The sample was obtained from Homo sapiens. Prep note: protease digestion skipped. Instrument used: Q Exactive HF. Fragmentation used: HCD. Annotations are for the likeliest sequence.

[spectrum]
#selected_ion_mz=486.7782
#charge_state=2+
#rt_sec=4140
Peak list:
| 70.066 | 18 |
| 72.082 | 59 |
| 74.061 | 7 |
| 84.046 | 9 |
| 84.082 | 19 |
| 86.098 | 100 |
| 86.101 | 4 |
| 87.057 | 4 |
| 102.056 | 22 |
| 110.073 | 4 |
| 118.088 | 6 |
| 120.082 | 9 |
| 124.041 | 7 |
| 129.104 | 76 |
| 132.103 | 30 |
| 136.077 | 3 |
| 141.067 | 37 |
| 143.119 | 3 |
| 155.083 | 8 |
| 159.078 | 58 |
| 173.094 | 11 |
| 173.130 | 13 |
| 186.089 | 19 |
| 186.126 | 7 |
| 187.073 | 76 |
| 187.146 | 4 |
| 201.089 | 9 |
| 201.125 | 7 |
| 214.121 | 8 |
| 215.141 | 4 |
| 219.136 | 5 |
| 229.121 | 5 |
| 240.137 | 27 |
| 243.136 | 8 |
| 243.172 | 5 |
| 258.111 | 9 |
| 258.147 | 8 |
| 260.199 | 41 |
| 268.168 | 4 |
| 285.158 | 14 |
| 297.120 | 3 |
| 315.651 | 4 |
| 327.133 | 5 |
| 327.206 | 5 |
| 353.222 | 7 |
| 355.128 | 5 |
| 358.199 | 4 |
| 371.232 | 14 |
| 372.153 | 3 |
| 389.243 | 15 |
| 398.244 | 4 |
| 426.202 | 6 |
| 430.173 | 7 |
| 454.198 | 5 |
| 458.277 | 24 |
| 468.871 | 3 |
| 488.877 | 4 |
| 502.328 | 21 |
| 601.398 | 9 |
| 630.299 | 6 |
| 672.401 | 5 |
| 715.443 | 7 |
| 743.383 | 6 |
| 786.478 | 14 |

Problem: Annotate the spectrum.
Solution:
m/z 132.103: y1 +L
m/z 260.199: y2 +K
m/z 389.243: y3 +E
m/z 502.328: y4 +L
m/z 601.398: y5 +V
m/z 715.443: y6 +N
m/z 786.478: y7 +A
m/z 187.073: b2 +GE
m/z 258.111: b3 +A
m/z 372.153: b4 +N
m/z 243.172: y2-NH3
m/z 371.232: y3-H2O
m/z 355.128: b4-NH3
m/z 454.198: b5-NH3
m/z 159.078: a2
m/z 173.094: int(EA-CO)
m/z 186.089: int(AN)
m/z 186.126: int(NV-CO)
m/z 201.089: int(EA)
m/z 214.121: int(NV)
m/z 215.141: int(LE-CO)
m/z 240.137: int(EK-H2O)
m/z 243.136: int(LE)
m/z 258.147: int(EK)
m/z 285.158: int(ANV)
m/z 327.206: int(NVL)
m/z 398.244: int(ANVL)
m/z 72.082: imm V
m/z 84.046: imm E-H2O
m/z 84.082: imm K-NH3
m/z 86.098: imm L/I
m/z 87.057: imm N
m/z 102.056: imm E

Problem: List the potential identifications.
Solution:
#1 GEANVLEKL, probability 99%

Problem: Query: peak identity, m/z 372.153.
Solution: The ion b4 gives the peak at m/z 372.153; it corresponds to the first 4 residues (GEAN), charge 1+.